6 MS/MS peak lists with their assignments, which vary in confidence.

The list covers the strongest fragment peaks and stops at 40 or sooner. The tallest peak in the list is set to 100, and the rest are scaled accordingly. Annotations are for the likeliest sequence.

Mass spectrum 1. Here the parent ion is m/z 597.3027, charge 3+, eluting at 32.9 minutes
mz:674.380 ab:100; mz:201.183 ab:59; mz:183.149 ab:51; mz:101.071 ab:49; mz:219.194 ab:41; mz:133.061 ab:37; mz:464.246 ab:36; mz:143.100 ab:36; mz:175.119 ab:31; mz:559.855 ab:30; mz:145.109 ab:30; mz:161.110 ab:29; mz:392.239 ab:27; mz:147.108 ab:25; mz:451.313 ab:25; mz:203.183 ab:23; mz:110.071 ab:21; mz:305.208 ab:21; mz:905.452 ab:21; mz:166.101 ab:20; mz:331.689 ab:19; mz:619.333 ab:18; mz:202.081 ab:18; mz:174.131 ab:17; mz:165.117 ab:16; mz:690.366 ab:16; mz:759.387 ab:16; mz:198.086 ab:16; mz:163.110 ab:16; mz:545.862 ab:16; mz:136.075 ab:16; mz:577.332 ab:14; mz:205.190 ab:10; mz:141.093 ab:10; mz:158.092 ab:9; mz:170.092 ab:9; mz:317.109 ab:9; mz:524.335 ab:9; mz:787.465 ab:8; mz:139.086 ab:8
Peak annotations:
175.119  y1 +R
464.246  y4 +TTS
577.332  y5 +I
674.380  y6 +P
787.465  y7 +L
392.239  b1 +[iTRAQ8plex]-S
158.092  y1-NH3
619.333  b4-H3PO4
690.366  b5-H3PO4
905.452  b7-H3PO4
101.071  Imm-Q
Top hit: [iTRAQ8plex]-STGS[Phospho]ASQLPITTSR - low; else [iTRAQ8plex]-ST[Phospho]GSASQLPITTSR - very low; else [iTRAQ8plex]-STGSAS[Phospho]QLPITTSR - very low
The doubt is over which residue is modified.

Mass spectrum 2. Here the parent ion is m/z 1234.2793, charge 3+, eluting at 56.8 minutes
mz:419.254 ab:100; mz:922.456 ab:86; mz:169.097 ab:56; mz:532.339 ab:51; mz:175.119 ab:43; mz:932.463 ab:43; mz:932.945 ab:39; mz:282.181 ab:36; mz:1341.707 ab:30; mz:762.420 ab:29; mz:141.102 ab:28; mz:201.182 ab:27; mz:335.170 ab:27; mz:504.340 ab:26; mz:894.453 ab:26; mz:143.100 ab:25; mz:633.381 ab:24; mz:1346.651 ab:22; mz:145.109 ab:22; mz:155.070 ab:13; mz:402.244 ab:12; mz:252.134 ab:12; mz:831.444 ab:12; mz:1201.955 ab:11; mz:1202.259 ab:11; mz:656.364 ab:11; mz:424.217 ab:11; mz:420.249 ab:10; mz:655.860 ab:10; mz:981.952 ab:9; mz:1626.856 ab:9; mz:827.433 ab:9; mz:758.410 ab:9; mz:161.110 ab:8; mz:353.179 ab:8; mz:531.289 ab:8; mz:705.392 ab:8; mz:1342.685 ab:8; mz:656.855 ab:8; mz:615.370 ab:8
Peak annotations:
175.119  y1 +R
402.244  y3 +NI
531.289  y4 +E
758.410  y6 +LN
419.254  b1 +[iTRAQ8plex]-N
532.339  b2 +I
633.381  b3 +T
762.420  b4 +E
922.456  b5 +C[Carbamidomethyl]
1626.856  b13
827.433  y7-H3PO4
655.860  y11-H3PO4²⁺
932.463  y16-H3PO4²⁺
615.370  b3-H2O
504.340  a2
141.102  AP-CO internal
169.097  AP internal
252.134  PPG internal
282.181  PAL internal
353.179  PPGT internal
424.217  PPGTA internal
656.364  y11-H3PO4²⁺ iso1
Top hit: [iTRAQ8plex]-NITEC[Carbamidomethyl]PPGTAPALLPPDEDVEVRS[Phospho]LNENIR - fairly high
Chemical formula: C148[13C]7H255N43[15N]O56PS | Matched intensity: 66%

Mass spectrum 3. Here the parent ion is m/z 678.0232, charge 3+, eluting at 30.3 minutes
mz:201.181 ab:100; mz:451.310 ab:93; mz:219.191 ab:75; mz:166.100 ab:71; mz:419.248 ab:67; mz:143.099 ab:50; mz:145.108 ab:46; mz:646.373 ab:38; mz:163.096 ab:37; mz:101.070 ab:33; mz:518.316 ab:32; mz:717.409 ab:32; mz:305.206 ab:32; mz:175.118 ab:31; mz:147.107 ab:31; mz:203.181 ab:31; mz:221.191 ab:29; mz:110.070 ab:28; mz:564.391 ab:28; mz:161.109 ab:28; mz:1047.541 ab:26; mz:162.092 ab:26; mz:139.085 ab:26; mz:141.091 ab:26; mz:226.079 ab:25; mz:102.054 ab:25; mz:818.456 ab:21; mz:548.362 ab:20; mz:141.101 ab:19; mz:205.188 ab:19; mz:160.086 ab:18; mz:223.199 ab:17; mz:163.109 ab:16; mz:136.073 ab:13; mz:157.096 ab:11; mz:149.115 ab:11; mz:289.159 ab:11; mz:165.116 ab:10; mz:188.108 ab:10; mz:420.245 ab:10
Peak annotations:
451.310  y1 +K[iTRAQ8plex]
564.391  y2 +L
419.248  b1 +[iTRAQ8plex]-N
518.316  b2 +V
646.373  b3 +Q
717.409  b4 +A
818.456  b5 +T
101.070  Imm-Q
102.054  Imm-E
305.206  whole tag
Top hit: [iTRAQ8plex]-NVQATPS[Phospho]QEELK[iTRAQ8plex] - medium; else [iTRAQ8plex]-NVQAT[Phospho]PSQEELK[iTRAQ8plex] - very low
The doubt is over which residue is modified.

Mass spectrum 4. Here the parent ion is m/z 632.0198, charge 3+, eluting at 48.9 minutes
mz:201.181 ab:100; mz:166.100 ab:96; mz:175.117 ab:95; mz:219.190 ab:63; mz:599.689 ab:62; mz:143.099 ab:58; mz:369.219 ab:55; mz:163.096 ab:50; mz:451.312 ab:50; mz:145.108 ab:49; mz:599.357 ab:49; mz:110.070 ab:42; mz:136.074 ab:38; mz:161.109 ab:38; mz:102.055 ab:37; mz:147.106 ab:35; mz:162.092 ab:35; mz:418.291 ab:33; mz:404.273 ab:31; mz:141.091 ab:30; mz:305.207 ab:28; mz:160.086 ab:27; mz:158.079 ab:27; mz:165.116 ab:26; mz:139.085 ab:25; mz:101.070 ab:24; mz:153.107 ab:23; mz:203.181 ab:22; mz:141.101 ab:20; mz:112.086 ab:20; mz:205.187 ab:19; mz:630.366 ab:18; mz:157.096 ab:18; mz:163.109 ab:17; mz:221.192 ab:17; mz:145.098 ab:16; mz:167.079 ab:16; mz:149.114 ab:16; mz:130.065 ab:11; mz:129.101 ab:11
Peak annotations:
175.117  y1 +R
369.219  y3 +PP
404.273  b1 +[iTRAQ8plex]-V
599.357  parent-H3PO4³⁺
112.086  Imm-R-NH3
599.689  parent-H3PO4³⁺ iso1
Top hit: [iTRAQ8plex]-VSRPLSISTLS[Phospho]PPR - very low; else [iTRAQ8plex]-PWPHRTSSRAAPAR - very low; else [iTRAQ8plex]-VSRPLSIS[Phospho]TLSPPR - very low

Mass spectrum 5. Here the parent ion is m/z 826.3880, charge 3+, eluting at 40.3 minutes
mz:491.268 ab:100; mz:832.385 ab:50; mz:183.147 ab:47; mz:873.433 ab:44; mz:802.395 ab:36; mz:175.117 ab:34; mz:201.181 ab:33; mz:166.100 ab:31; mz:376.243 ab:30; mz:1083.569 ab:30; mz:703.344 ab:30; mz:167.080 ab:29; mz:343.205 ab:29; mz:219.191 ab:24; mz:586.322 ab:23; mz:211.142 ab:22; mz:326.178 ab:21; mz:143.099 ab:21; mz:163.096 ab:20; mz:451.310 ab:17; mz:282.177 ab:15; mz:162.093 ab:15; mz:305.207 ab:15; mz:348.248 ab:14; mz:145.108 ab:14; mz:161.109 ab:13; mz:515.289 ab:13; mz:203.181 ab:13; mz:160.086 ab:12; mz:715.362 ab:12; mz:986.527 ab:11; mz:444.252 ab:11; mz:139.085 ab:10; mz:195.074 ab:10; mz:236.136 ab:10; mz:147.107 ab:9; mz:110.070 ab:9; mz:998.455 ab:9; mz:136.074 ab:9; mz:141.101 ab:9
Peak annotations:
175.117  y1 +R
343.205  y3 +PA
444.252  y4 +T
515.289  y5 +A
586.322  y6 +A
715.362  y7 +E
802.395  y8 +S
873.433  y9 +A
986.527  y10 +L
1083.569  y11 +P
376.243  b1 +[iTRAQ8plex]-A
491.268  b2 +D
703.344  b4 +PD
832.385  b5 +E
326.178  y3-NH3
998.455  b7-H3PO4
348.248  a1
183.147  PL-CO internal
211.142  PL internal
282.177  PLA internal
305.207  whole tag
Top hit: [iTRAQ8plex]-ADPDEPS[Phospho]PSNPLASEAATPAR - fairly high; else [iTRAQ8plex]-ADPDEPSPS[Phospho]NPLASEAATPAR - very low
The doubt is over which residue is modified.
Chemical formula: C94[13C]7H162N28[15N]O41P | Matched intensity: 66%

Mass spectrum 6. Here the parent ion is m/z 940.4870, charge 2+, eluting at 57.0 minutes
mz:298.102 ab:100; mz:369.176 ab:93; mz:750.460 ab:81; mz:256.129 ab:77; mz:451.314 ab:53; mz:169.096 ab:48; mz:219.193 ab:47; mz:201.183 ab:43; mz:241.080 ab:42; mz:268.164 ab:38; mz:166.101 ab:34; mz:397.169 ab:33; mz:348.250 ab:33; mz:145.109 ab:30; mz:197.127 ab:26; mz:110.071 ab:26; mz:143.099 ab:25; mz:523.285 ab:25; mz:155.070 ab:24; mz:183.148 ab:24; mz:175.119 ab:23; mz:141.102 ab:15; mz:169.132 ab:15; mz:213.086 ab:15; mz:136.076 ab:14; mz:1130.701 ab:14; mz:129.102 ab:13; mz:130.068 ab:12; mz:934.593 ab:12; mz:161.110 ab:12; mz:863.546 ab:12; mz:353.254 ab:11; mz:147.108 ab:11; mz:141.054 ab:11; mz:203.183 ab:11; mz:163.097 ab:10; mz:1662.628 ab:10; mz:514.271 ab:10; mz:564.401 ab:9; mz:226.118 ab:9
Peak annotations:
451.314  y1 +K[iTRAQ8plex]
564.401  y2 +I
750.460  y4 +GE
863.546  y5 +I
934.593  y6 +A
1130.701  y8 +PV
241.080  b2-H3PO4
298.102  b3-H3PO4
397.169  b4-H3PO4
256.129  PAS internal
268.164  VPA internal
523.285  PASPVA internal
Top hit: [Acetyl]-S[Phospho]EGVPASPVAIGEIK[iTRAQ8plex] - low; else [Acetyl]-S[Phospho]EGVPASPVAIGELK[iTRAQ8plex] - low
The I/L forms fit the peaks equally well.

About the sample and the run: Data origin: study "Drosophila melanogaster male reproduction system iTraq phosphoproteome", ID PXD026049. Sample: Drosophila melanogaster. Male reproductive systems (testis, accessory gland, ejaculatory duct and bulb) dissected; proteins extracted, digested, iTRAQ-labelled, phosphopeptides enriched with TiO2; LC-MS/MS on Q Exactive HF. Sample conditions: material: male reproductive system (testis, accessory gland, ejaculatory duct, ejaculatory bulb); extract: TiO2 phosphopeptide enrichment; mixed conditions: Wolbachia wMel-infected and uninfected males, 3 replicates each. Proteins were cut into peptides with trypsin. Data were collected with HCD fragmentation on Q Exactive HF.